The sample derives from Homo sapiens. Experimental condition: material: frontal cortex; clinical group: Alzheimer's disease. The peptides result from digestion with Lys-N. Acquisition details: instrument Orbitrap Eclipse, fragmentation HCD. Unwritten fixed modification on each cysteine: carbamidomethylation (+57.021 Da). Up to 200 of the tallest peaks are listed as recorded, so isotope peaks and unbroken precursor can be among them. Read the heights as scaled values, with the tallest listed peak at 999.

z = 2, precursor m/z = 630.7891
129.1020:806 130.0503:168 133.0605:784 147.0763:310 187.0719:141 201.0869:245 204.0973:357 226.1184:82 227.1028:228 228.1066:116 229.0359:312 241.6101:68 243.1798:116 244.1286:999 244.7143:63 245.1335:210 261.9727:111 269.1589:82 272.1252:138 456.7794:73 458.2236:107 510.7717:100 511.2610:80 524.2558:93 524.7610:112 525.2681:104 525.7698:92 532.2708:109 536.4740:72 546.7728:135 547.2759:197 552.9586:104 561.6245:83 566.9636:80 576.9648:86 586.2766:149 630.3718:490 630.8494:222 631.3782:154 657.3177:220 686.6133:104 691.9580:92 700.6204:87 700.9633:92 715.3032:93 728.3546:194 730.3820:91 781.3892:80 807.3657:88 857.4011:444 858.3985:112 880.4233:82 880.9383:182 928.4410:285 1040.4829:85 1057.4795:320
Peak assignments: 133.0605 y1 +N; 204.0973 y2 +A; 244.1286 b2 +KD; 458.2236 b4 +DV; 586.2766 b5 +Q; 657.3177 b6 +A; 728.3546 b7 +A; 857.4011 b8 +E; 928.4410 b9 +A; 1057.4795 b10 +E; 187.0719 y2-17; 226.1184 b2-18; 227.1028 b2-17; 201.0869 AE internal; 272.1252 AAE internal; 245.1335 b2 13C; 858.3985 b8 13C
Putative peptide: KDDVQAAEAEAN [0.99]
Mods: none | Theoretical neutral mass: 1259.5630 Da | Precursor error: +0.5 ppm | Explained intensity: 47%